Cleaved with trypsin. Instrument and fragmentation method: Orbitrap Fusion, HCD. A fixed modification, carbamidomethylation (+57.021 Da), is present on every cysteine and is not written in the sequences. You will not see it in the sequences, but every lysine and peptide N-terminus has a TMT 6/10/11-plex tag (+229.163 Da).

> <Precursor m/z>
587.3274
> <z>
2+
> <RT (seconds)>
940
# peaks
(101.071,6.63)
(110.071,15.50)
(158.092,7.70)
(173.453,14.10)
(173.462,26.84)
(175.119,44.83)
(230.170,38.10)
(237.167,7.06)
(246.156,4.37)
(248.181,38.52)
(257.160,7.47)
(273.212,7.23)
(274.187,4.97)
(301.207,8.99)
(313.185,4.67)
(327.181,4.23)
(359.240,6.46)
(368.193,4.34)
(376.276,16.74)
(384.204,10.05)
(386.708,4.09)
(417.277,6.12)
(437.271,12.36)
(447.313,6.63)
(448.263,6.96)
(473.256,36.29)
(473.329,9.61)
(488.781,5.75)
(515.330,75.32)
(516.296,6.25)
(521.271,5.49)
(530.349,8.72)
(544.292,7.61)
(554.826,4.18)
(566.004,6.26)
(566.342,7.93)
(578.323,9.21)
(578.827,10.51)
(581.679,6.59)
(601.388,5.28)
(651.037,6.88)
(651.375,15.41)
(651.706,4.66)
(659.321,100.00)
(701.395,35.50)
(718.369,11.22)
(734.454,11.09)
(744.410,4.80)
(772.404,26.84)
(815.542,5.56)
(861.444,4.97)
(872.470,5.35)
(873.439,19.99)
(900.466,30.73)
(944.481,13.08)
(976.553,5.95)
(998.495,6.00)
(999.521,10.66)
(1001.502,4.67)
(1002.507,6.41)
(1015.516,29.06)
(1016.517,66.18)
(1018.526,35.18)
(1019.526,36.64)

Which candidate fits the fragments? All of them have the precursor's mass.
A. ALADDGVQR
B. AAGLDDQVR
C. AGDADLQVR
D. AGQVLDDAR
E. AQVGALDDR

C, namely AGDADLQVR.

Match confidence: confident
What each peak is:
101.071 imm Q
158.092 y1-NH3
175.119 y1
230.170 cleaved tag
257.160 y2-NH3
273.212 a1
274.187 y2
301.207 b1
473.256 b3
515.330 y4
516.296 a4
544.292 b4
578.323 parent-H2O^2
578.827 parent-H2O^2+i
659.321 b5
701.395 y6
744.410 a6
772.404 b6
872.470 a7
873.439 y8
900.466 b7
999.521 b8